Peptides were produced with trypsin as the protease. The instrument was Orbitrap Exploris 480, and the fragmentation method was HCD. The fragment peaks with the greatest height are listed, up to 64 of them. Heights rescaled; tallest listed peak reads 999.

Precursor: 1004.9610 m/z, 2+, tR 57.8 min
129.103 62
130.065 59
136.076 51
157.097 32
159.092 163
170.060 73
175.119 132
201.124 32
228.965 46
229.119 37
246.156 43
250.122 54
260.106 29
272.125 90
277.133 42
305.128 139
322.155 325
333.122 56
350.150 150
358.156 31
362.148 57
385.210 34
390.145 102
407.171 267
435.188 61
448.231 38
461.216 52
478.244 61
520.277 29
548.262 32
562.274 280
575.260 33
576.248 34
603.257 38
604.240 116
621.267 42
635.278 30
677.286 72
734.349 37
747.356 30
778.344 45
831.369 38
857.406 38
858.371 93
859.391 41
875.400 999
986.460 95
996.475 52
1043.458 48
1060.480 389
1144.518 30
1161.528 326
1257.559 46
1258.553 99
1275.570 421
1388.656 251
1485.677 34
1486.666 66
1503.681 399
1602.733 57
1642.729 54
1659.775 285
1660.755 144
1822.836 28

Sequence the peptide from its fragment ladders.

The precursor ion at m/z 1004.9610 carries charge 2+, so its neutral mass is 2007.907 Da.

y series from the C-terminal end, starting value H2O + H+ (19.018):
y1 175.119: +156.101 = R
y2 246.156: +71.037 = A
y 448.231: +202.075 = maybe A + M, or D + S; order not shown
y 562.274: +114.043 = N
y 778.344: +216.070 = maybe D + T, or E + S; order not shown
y 875.400: +97.056 = P
y 1060.480: +185.080 = maybe A + N, or G + Q; order not shown
y 1161.528: +101.048 = T
y 1275.570: +114.042 = N
y 1388.656: +113.086 = L/I
y 1503.681: +115.025 = D
y 1659.775: +156.094 = maybe R, or G + V; order not shown
y 1822.836: +163.061 = Y
Step from the last y ion to MH+: 186.08 = W

From a start of one proton (1.007), the b ions read from the N-terminal end:
b2 350.150: +349.143 = maybe W + Y; order not shown
b3 407.171: +57.021 = G
b5 621.267: +214.096 = maybe D + V; order not shown
b6 734.349: +113.082 = L/I

Between the cleavages of b 407.171 and y 1503.681, by the precursor mass: 99.07 = V

These singly charged ions give only part of the sequence: WYGVDLNT[185.080]P[216.070]N[202.075]AR. Any L could be I.

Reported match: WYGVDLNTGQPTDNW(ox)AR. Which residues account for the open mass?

185.080 = GQ (calculated 185.080)
216.070 = TD (calculated 216.075)
202.075 = W(ox) (calculated 202.074)
Peptide mass: 2007.908 Da (calculated).

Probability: 0.90
Fragment matches: 175.119: y1, 246.156: y2, 448.231: y3, 562.274: y4, 778.344: y6, 875.400: y7, 1060.480: y9, 1161.528: y10, 1275.570: y11, 1388.656: y12, 1503.681: y13, 1659.775: y15, 1822.836: y16, 350.150: b2, 407.171: b3, 621.267: b5, 734.349: b6, 858.371: y7-NH3, 1043.458: y9-NH3, 1257.559: y11-H2O, 1258.553: y11-NH3, 1485.677: y13-H2O, 1486.666: y13-NH3, 603.257: b5-H2O, 831.369: b7-NH3, 322.155: a2, 129.103: internal GV-CO, 157.097: internal GV, 201.124: internal DL-CO, 229.119: internal DL, 272.125: internal GVD, 385.210: internal GVDL, 435.188: internal YGVD, 136.076: immonium Y, 159.092: immonium W